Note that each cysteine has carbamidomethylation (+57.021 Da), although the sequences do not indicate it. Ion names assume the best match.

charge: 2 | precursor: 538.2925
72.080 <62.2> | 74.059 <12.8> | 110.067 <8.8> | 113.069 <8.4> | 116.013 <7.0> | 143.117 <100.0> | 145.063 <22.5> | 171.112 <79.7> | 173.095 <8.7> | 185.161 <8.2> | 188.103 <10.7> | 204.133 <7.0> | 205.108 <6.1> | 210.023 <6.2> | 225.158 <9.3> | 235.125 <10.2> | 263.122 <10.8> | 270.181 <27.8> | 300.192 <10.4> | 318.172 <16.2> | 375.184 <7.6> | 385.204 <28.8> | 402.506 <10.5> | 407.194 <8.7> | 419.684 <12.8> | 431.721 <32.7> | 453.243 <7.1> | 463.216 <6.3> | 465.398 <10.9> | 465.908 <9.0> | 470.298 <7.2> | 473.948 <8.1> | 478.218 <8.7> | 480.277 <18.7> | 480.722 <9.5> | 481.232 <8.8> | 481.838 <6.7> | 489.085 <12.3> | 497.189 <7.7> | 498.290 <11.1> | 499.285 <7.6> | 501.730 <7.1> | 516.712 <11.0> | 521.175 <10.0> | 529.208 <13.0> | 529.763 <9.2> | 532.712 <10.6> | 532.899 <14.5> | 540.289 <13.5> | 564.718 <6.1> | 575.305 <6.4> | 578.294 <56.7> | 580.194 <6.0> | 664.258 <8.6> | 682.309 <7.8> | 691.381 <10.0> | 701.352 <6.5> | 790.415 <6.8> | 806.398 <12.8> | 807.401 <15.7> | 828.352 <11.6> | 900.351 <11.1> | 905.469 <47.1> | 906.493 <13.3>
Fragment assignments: 204.13 y(2) +GK; 318.17 y(4) +GG; 481.23 y(5) +Y; 578.29 y(6) +P; 691.38 y(7) +I; 806.40 y(8) +D; 905.47 y(9) +V; 453.24 y(9)²⁺; 171.11 b(2) +AV; 270.18 b(3) +V; 385.20 b(4) +D; 498.29 b(5) +I; 480.28 b(5)-H2O; 143.12 a(2); 470.30 a(5); 72.08 imm(V)
Assignment: AVVDIPYGGGK - firm
Calculated monoisotopic mass: 1074.5710 Da | Mass error: -0.5 ppm | Intensity explained: 51% | Bond coverage: 7 of 10 | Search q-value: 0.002 | Source protein: Glutamate dehydrogenase (gdhA1, I3R4R5) | Residues: 96-106 | Precursor neutral mass: 1074.570 Da | Specificity: one end was not made by the enzyme | Residues whose order the peaks leave open: A1-V2, G10-K11

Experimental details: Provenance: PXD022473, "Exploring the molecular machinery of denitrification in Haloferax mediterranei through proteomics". The material is from Haloferax mediterranei ATCC 33500. Recorded for this sample: strain: R-4 (ATCC 33500); material: membrane fraction (detergent micelles); genotype: wild type; treatment: anaerobic with 50 mM nitrate (denitrifying); time: 6 days anaerobic incubation; medium: 20% salt water with 0.5% yeast extract; extract: Triton X-100 solubilised membrane proteins; method: reversed-phase peptide LC, positive ESI QTOF, Auto MS/MS. The protein sample was treated with trypsin for digestion. Fragmentation: CID.